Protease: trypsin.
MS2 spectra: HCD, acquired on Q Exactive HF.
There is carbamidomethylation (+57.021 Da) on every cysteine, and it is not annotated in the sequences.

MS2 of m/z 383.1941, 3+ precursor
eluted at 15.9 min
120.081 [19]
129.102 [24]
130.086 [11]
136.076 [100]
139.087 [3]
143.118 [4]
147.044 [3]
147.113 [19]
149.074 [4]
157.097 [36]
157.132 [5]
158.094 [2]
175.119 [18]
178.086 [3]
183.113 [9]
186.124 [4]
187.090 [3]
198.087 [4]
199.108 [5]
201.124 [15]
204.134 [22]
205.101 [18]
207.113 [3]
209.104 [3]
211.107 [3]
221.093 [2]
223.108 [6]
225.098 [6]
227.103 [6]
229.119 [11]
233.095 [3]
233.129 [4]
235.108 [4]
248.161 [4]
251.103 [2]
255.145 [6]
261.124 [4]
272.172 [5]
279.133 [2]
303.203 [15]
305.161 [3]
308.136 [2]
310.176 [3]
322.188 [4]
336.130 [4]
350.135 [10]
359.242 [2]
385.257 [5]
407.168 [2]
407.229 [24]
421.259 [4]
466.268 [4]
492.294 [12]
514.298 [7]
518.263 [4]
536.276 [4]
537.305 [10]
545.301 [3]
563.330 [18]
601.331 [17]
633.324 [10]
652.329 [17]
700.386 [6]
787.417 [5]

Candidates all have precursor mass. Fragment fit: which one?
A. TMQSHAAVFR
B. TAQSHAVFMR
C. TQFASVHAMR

The answer is A, TMQSHAAVFR. Matched b and y ion counts: 8 for A, 1 for B and 1 for C.

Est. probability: 99%
Ion assignments: 120.081 -> imm. F, 158.094 -> y1-NH3, 175.119 -> y1, 205.101 -> a2, 233.095 -> b2, 305.161 -> y2-NH3, 322.188 -> y2, 421.259 -> y3, 492.294 -> y4, 563.330 -> y5, 700.386 -> y6, 787.417 -> y7